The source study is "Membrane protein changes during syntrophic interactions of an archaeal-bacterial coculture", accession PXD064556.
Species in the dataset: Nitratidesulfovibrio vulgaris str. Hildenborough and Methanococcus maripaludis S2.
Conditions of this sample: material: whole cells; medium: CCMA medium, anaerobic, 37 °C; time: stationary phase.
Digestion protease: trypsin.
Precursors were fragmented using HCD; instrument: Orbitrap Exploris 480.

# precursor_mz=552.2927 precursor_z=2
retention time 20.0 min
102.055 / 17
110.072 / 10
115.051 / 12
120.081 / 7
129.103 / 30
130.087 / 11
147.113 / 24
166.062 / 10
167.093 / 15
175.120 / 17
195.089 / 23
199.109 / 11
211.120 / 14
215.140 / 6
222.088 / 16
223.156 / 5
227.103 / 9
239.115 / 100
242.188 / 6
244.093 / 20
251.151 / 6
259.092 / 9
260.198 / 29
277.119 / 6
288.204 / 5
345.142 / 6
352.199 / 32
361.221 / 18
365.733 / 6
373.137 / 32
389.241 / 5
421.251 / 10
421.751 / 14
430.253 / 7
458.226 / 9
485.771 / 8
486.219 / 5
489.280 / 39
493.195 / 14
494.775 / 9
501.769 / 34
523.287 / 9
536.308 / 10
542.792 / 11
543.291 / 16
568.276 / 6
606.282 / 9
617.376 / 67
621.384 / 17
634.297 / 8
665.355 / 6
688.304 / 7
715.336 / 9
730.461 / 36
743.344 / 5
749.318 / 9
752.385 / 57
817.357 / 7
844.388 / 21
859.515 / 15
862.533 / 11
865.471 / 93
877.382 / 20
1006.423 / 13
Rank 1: THISEFELK, near certain, 99%
Modified residues: none
Elemental formula: C50H78N12O16
Share of listed intensity explained: 50%
Bonds covered: 8 of 8
From protein: Glutamine synthetase, type I (glnA, Q725N2)
Residues: 433-441
Protein's organism: Nitratidesulfovibrio vulgaris
Neutral mass: 1102.571 Da
Marked peaks: 102.055 immonium E, 110.072 immonium H, 120.081 immonium F, 129.103 y1-H2O+, 130.087 y1-NH3+, 147.113 y1+, 211.120 a2+, 223.156 internal-HI-CO, 239.115 b2+, 242.188 y2-H2O+, 251.151 internal-HI, 260.198 y2+, 277.119 internal-EF, 352.199 b3+, 389.241 y3+, 493.195 internal-SEFE, 501.769 y8++, 536.308 y4+, 543.291 precursor-H2O++, 568.276 b5+, 665.355 y5+, 752.385 y6+, 844.388 b7+, 865.471 y7+